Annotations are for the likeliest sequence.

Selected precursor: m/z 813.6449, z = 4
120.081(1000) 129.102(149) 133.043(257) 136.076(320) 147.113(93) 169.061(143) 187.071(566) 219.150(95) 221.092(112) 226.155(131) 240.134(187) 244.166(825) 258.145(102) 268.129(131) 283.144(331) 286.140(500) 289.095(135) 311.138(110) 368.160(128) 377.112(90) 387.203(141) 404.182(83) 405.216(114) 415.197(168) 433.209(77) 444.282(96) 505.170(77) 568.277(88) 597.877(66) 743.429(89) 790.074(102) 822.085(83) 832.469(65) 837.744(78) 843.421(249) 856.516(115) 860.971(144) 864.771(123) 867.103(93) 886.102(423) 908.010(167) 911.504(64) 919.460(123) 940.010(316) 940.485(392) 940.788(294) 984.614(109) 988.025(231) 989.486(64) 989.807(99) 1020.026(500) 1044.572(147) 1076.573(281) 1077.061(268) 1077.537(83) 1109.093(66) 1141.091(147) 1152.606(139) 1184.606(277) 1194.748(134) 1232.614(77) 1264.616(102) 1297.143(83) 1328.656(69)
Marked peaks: 120.081 (imm. F), 129.102 (y1-H2O), 133.043 (imm. C(cam)), 136.076 (imm. Y), 147.113 (y1), 169.061 (b2-H2O), 187.071 (b2), 221.092 (internal YG), 226.155 (y2-H2O), 244.166 (y2), 258.145 (a3), 268.129 (b3-H2O), 283.144 (internal FY-CO), 286.140 (b3), 289.095 (internal GAC[Carbamidomethyl]), 311.138 (internal FY), 368.160 (internal FYG), 377.112 (internal C[Carbamidomethyl]SE), 405.216 (a4), 415.197 (b4-H2O), 433.209 (b4), 444.282 (y4), 597.877 (y11 2+), 743.429 (y7), 790.074 (y22 3+), 832.469 (y15 2+), 843.421 (y23 3+), 856.516 (y8), 860.971 (y16 2+), 867.103 (y24 3+), 886.102 (y25 3+), 908.010 (y18-CH4SO 2+), 911.504 (y17 2+), 940.010 (y18 2+), 984.614 (y9), 988.025 (y19-CH4SO 2+), 989.486 (y27 3+), 1020.026 (y19 2+), 1044.572 (y20-CH4SO 2+), 1076.573 (y20 2+), 1109.093 (y21-CH4SO 2+), 1141.091 (y21 2+), 1152.606 (y22-CH4SO 2+), 1184.606 (y22 2+), 1194.748 (y11), 1232.614 (y23-CH4SO 2+), 1264.616 (y23 2+), 1328.656 (y25 2+)
Candidates, best first: {"EGVFYGAC[Carbamidomethyl]SELC[Carbamidomethyl]GTGHANM[Oxidation]PIKIEAVSLPK": 0.99}
PTMs: carbamidomethylation on C8, carbamidomethylation on C12 and oxidation on M19 | Calculated mass: 3250.5461 Da | Intensity explained: 81% | Bond coverage: 21 of 29 | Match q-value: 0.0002 | Protein's organism: Saccharomyces cerevisiae | Precursor neutral mass: 3250.550 Da | Order not fixed by the main ion series: E1-G2, H16-M19, P20-I21, E24-V26, S27-L28

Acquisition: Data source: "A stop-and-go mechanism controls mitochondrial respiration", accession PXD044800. The sample derives from Saccharomyces cerevisiae. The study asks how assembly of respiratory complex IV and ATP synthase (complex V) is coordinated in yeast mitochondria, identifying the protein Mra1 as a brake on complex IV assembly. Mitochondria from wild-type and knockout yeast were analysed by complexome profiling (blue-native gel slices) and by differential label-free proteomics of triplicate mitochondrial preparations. The sample: material: mitochondria. Protease: trypsin. Source instrument: Orbitrap Exploris 480.